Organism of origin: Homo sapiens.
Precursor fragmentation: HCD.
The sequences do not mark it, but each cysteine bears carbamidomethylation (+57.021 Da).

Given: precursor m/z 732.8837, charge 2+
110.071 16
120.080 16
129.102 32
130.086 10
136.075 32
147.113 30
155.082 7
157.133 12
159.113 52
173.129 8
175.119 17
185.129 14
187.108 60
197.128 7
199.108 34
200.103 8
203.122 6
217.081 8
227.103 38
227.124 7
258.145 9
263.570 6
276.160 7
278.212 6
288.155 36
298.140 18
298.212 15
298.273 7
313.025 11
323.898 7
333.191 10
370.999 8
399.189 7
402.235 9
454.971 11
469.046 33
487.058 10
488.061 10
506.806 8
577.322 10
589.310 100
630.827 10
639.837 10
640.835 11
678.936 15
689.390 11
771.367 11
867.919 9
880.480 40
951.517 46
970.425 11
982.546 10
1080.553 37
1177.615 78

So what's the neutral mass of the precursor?
Applying (m/z − 1.00728) × 2 yields 1463.753 Da.

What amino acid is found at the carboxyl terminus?
Lysine (K).

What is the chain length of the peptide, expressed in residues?
Residues: 14.

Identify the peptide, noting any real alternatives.
  SVTPEAFSGTVIEK | 0.99

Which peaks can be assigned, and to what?
y1 = 147.113 | y2 = 276.160 | y8 = 880.480 | y9 = 951.517 | y10 = 1080.553 | y11 = 1177.615 | y11^2+ = 589.310 | y12^2+ = 639.837 | b2 = 187.108 | b3 = 288.155 | y1-H2O = 129.102 | y1-NH3 = 130.086 | y2-H2O = 258.145 | y12-H2O^2+ = 630.827 | a2 = 159.113 | internal TP = 199.108 | internal PE = 227.103 | internal PEA = 298.140 | internal TPEA = 399.189 | immonium F = 120.080

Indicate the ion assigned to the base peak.
You are looking at y11^2+ at m/z 589.310, which corresponds to the last 11 residues (PEAFSGTVIEK), charge 2+.